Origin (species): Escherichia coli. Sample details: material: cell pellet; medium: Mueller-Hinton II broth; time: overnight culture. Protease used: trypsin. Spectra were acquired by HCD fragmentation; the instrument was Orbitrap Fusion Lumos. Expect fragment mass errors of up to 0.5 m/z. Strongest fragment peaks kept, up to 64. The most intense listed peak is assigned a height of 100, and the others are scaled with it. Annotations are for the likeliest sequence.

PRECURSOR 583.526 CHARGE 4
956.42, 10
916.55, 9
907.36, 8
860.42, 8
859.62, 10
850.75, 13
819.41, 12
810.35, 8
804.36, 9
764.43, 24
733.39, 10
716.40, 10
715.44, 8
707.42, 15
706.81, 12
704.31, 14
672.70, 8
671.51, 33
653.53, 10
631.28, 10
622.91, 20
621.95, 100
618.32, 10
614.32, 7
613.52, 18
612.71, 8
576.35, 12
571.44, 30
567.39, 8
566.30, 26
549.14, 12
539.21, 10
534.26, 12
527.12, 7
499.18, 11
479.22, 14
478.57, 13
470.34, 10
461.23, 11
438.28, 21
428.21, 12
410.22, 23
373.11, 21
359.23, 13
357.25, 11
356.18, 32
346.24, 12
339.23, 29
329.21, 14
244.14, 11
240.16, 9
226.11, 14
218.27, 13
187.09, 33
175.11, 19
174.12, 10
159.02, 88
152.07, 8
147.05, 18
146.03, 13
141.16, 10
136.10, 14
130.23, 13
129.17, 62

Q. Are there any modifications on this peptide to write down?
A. Yes. To be listed: oxidation to kynurenine on W7.

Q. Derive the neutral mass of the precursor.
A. Subtract 1.00728 from the m/z and multiply the result by 4: 2330.075 Da.

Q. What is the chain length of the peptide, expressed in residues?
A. 21 residues long.

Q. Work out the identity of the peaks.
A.
147.05 → y1 +K
218.27 → y2 +A
346.24 → y3 +Q
461.23 → y4 +D
576.35 → y5 +D
704.31 → y6 +K
819.41 → y7 +D
956.42 → y8 +H
571.44 → y10(2+) +GQ
621.95 → y11(2+) +T
671.51 → y12(2+) +V
706.81 → y13(2+) +A
764.43 → y14(2+) +D
859.62 → y15(2+) +W(kyn)
187.09 → b2 +DA
244.14 → b3 +G
373.11 → b4 +E
804.36 → b7 +KLW(kyn)
129.17 → y1-18
612.71 → y11-18(2+)
226.11 → b3-18
159.02 → a2

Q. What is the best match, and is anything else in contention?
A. DAGEKLW(kyn)DAVTGQHDKDDQAK
Probability: 0.90
Other contenders: none close